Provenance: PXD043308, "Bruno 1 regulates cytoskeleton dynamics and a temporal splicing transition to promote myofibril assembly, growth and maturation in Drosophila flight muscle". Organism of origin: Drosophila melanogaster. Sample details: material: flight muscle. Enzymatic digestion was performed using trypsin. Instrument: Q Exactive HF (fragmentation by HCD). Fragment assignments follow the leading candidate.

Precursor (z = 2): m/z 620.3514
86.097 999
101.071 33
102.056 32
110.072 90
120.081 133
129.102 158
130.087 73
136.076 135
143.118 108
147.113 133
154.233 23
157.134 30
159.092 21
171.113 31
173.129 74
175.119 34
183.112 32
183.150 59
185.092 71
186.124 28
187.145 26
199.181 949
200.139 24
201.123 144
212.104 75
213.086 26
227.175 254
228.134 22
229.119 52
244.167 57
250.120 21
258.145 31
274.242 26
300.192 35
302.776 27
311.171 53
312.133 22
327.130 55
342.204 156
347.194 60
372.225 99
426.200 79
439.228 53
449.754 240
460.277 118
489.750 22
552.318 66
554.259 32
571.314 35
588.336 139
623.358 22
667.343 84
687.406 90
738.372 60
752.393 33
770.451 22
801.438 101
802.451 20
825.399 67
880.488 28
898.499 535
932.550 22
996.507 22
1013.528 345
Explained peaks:
imm L/I 86.10
a(2) 199.18
y(8) 898.50
y(9) 1013.53
b(2) 227.18
y(8)++ 449.75
y(1)-H2O 129.10
b(3) 342.20
internal ID-CO 201.12
y(5) 588.34
y(1) 147.11
y(4) 460.28
y(7) 801.44
y(6) 687.41
internal DPNV 426.20
internal PN 212.10
y(1)-NH3 130.09
internal DP-CO 185.09
internal PNVQL 552.32
y(3) 347.19
internal DPN 327.13
internal PNVQ 439.23
internal PNV 311.17
internal ID 229.12
y(5)-NH3 571.31
imm Q 101.07
imm E 102.06
y(2)-H2O 258.15
y(8)-H2O 880.49
internal DP 213.09
internal VQ-CO 200.14
internal VQ 228.13
y(9)-NH3 996.51
First choice: LIDPNVQLAEK (99%)
PTMs: none
Molecular formula: C55H94N14O18
Calculated monoisotopic mass: 1238.6871 Da
Precursor error: +1.0 ppm
Bond coverage: 8 of 10
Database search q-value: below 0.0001